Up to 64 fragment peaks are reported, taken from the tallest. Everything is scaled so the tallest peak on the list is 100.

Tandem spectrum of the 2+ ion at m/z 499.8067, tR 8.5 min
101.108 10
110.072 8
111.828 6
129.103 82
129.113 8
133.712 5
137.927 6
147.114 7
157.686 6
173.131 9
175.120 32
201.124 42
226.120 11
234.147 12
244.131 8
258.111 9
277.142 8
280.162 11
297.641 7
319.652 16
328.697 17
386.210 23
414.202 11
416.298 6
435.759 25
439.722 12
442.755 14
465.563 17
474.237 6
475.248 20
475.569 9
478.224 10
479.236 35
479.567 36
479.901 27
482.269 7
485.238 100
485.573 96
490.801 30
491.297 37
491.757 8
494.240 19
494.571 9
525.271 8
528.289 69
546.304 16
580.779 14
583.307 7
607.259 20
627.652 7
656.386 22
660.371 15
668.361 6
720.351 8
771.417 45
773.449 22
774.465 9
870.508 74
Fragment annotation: 175.120 is y1+ +R | 416.298 is y3+ +LK | 660.371 is y5+ +ED | 773.449 is y6+ +L | 870.508 is y7+ +P | 435.759 is y7++ | 583.307 is b5+ | 101.108 is a1+ | 490.801 is precursor-H2O++ | 491.297 is precursor-NH3++ | 129.113 is imm R
Hits:
  KPLEDLKR, probability 95%
Precursor mass error: +6.8 ppm; Share of listed intensity explained: 22%; From protein: Radical SAM superfamily protein (SAMN02745219_00382, A0A1M6BBW2); Precursor neutral mass: 997.599 Da

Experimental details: Source species: Desulfofundulus sp. TPOSR. Conditions of this sample: strain: TPOSR (DSM 110707); genome: GCF_011393055.1; material: cells; treatment: methanol (20 mM) as electron donor; time: mid-exponential phase. Proteins were cut into peptides with trypsin. The instrument was Orbitrap Exploris 480, and the fragmentation method was HCD.